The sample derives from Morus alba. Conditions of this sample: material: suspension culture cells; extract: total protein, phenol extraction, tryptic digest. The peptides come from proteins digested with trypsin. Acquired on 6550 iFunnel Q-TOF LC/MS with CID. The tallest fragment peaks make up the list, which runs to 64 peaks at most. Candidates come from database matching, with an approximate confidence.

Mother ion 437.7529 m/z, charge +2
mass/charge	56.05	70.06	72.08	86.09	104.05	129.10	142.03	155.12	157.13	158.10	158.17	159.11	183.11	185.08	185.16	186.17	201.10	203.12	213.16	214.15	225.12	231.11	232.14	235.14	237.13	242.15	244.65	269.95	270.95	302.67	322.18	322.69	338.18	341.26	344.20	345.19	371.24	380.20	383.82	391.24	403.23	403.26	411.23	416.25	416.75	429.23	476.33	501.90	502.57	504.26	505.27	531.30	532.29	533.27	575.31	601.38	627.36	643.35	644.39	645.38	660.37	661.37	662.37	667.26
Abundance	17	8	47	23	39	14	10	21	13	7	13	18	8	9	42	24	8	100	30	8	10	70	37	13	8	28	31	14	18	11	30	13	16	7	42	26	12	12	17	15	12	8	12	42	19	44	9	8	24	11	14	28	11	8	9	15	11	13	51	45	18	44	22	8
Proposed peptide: MVLQK(+43.01)GR (confidence 0.75) or anything else (confidence 0.25)
Observed mass: 873.491 Da
Matched peaks:
72.08 immonium V
86.09 immonium L/I
104.05 immonium M
203.12 a2+
231.11 b2+
232.14 y2+
322.18 b5++
322.69 y5++
344.20 b3+
403.23 y3+
429.23 precursor-NH3++
531.30 y4+
627.36 y5-NH3+
643.35 b5+
644.39 y5+